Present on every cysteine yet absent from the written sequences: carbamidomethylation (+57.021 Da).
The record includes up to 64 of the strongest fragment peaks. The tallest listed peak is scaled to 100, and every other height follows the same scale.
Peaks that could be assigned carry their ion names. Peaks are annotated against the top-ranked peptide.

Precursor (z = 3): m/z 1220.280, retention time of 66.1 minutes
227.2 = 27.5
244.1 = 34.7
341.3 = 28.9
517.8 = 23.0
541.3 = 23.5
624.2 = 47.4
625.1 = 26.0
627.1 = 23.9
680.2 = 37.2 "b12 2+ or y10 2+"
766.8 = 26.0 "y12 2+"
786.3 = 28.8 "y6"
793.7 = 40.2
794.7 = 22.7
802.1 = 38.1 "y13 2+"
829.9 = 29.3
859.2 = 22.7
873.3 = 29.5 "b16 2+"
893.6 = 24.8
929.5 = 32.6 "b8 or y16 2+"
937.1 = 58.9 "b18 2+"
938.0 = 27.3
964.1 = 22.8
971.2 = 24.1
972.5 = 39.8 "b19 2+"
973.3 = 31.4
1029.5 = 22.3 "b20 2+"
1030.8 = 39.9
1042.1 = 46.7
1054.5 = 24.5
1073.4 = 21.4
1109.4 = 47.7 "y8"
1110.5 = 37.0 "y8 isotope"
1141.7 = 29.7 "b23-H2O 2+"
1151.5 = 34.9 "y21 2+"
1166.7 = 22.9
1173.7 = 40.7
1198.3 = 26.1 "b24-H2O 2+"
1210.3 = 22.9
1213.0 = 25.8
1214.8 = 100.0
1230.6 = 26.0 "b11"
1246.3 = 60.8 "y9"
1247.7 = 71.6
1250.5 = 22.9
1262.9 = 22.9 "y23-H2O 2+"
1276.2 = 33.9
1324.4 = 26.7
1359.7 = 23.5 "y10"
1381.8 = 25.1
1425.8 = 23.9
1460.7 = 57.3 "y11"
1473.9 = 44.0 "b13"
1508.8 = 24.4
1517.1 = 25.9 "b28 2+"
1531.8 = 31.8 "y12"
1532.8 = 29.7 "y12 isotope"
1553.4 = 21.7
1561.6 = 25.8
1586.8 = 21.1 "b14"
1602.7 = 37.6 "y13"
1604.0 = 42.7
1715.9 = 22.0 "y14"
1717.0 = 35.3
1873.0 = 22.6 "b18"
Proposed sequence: RAPCFPTVTSLQDLASGAALAATIHCYCPQLLR - 99%
Modifications: only the fixed ones
Chemical formula: C159H256N46O47S3
Monoisotopic mass: 3657.8218 Da
Bonds covered: 15 of 32
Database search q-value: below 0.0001
Protein: Calmodulin-regulated spectrin-associated protein 3 (CAMSAP3, Q9P1Y5)
Position in protein: 219-251
Measured neutral mass: 3657.818 Da
Order not fixed by the main ion series: R1-L11, A15-S16, G17-A18, C26-Y27, P29-R33

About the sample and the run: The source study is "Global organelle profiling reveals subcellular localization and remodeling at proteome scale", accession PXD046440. Species listed for the study: Homo sapiens and Human coronavirus OC43. Sample details: strain: HEK293; material: cells. Digestion enzyme: trypsin. Tandem mass spectra were obtained on Orbitrap Fusion Lumos by means of HCD fragmentation. Expect fragment mass errors of up to 0.5 m/z.